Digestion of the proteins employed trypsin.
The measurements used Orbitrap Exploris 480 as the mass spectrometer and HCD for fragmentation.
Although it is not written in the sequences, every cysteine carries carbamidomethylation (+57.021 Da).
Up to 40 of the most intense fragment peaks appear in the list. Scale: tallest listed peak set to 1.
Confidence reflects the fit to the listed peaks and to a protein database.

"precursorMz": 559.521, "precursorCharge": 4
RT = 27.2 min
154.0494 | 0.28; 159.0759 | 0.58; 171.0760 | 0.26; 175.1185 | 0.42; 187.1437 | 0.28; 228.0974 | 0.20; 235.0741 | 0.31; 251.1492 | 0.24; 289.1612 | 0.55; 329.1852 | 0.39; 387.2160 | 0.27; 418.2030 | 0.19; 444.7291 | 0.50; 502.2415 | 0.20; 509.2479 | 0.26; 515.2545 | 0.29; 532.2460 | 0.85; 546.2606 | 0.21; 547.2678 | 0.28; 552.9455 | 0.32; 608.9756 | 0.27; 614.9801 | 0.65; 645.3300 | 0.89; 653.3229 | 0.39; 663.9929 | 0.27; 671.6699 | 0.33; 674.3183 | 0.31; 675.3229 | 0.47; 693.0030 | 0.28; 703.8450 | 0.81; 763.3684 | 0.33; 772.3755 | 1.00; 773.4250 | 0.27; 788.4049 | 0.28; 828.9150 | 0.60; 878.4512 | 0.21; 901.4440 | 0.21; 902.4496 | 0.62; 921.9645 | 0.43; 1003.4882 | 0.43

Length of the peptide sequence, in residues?
The peptide is 20 residues long.

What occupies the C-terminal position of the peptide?
R (arginine).

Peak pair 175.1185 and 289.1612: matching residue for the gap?
Gap 114.0427: asparagine (N), residue mass 114.0429.

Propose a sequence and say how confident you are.
ASSM[Oxidation]SVLHTSSKDDKLNENR (almost certain, 99%)

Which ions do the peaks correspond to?
175.1185 -> y_1, 289.1612 -> y_2, 418.2030 -> y_3, 532.2460 -> y_4, 645.3300 -> y_5, 773.4250 -> y_6, 387.2160 -> y_6^2, 444.7291 -> y_7^2, 502.2415 -> y_8^2, 653.3229 -> y_11^2, 703.8450 -> y_12^2, 772.3755 -> y_13^2, 515.2545 -> y_13^3, 828.9150 -> y_14^2, 552.9455 -> y_14^3, 878.4512 -> y_15^2, 921.9645 -> y_16^2, 614.9801 -> y_16^3, 663.9929 -> y_17^3, 693.0030 -> y_18^3, 159.0759 -> b_2, 674.3183 -> b_13^2, 763.3684 -> y_13-18^2, 228.0974 -> b_3-18, 235.0741 -> internal SM[Oxidation], 251.1492 -> internal LH

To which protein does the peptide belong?
Isoform 4 of Kinesin light chain (P46825-4, Doryteuthis pealeii), residues 615 to 634.